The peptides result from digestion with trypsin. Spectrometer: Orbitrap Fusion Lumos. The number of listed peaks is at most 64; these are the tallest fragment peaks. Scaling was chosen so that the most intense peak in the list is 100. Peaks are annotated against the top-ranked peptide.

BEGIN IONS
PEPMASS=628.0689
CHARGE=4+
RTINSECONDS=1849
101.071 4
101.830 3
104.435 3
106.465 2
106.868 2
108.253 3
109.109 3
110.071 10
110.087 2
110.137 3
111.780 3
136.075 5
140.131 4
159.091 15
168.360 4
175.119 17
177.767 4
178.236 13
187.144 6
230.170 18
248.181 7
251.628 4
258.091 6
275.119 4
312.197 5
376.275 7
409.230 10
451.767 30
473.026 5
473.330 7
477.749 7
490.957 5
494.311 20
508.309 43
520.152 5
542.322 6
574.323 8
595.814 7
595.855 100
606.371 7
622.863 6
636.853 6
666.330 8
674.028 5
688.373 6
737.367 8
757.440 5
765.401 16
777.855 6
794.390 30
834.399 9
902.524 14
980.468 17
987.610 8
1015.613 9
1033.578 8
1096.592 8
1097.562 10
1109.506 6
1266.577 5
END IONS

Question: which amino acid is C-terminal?
Arginine [R].

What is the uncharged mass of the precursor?
2508.246 Da; that is (m/z − 1.00728) times 4.

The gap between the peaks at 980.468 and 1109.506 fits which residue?
Observed difference: 129.038. Matching residue: glutamate (E). Residue mass: 129.043.

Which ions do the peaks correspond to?
y1 (175.119); y3 (409.230); y5 (666.330); y6 (737.367); y7 (794.390); y8 (980.468); y9 (1109.506); b7 (902.524); b7^2 (451.767); b8 (1015.613); b8^2 (508.309); b10^2 (636.853); b12^2 (765.401); a8 (987.610); imm(Q) (101.071); imm(H) (110.071); imm(W) (159.091); cleaved tag (230.170)

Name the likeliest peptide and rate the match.
(+229.16)-RATTVSGIPC(+57.02)QEWGAQEPHR (almost certain, 99%)

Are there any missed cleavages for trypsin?
1, after R1.